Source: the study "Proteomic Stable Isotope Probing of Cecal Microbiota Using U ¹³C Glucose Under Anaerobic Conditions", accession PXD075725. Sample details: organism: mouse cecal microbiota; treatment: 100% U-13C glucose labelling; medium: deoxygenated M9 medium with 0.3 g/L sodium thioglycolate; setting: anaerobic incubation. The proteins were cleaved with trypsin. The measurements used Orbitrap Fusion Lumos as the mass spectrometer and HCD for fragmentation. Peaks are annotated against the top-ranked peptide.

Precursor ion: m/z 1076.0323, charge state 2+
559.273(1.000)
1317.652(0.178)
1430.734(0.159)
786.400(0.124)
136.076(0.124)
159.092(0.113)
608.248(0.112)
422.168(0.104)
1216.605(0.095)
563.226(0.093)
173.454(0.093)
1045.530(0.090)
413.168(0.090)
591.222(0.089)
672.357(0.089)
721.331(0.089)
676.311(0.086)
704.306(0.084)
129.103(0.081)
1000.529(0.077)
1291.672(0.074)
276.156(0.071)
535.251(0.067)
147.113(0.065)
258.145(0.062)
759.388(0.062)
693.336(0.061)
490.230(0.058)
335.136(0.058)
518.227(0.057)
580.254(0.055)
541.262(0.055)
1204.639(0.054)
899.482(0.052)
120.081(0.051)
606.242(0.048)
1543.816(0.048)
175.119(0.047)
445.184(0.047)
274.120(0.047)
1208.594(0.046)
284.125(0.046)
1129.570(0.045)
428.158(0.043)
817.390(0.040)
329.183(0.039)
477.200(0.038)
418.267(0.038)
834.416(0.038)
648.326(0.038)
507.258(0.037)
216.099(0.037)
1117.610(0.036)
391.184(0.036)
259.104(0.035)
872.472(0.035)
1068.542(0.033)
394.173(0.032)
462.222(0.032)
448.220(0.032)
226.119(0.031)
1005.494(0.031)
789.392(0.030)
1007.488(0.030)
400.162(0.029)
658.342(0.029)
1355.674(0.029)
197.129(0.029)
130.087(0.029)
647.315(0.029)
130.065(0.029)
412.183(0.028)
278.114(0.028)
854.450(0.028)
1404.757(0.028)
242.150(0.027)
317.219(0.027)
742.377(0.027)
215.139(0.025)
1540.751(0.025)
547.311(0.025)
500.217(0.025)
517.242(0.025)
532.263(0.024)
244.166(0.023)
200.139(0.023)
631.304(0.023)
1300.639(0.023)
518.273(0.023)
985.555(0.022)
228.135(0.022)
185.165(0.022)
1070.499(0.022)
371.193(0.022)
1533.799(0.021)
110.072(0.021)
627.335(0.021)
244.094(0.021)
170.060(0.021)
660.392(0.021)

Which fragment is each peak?
y_1 +K = 147.113, y_2 +E = 276.156, y_3 +D = 391.184, y_4 +A = 462.222, y_5 +P = 559.273, y_6 +I = 672.357, y_7 +N = 786.400, y_8 +I = 899.482, y_9 +T = 1000.529, y_10 +E = 1129.570, y_11 +S = 1216.605, y_12 +T = 1317.652, y_13 +I = 1430.734, y_14 +I = 1543.816, b_2 +WS = 274.120, b_4 +GN = 445.184, b_5 +Y = 608.248, b_6 +I = 721.331, b_7 +I = 834.416, y_1-H2O = 129.103, y_1-NH3 = 130.087, y_2-H2O = 258.145, y_5-H2O = 541.262, y_12-NH3 = 1300.639, b_4-NH3 = 428.158, b_5-NH3 = 591.222, b_6-NH3 = 704.306, b_7-NH3 = 817.390, a_5 = 580.254, a_6 = 693.336, internal-IT-H2O = 197.129, internal-IN-CO = 200.139, internal-IT = 215.139, internal-IN = 228.135, internal-SGN = 259.104, internal-NY = 278.114, internal-PAD = 284.125, internal-TIN = 329.183, internal-GNY = 335.136, internal-PADE = 413.168, internal-SGNY = 422.168, internal-GNYI = 448.220, immonium Y = 136.076, immonium W = 159.092

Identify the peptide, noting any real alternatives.
WSGNYIITSETINIPADEK - confident, 99%

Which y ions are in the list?
y1, y2, y3, y4, y5, y6, y7, y8, y9, y10, y11, y12, y13 and y14.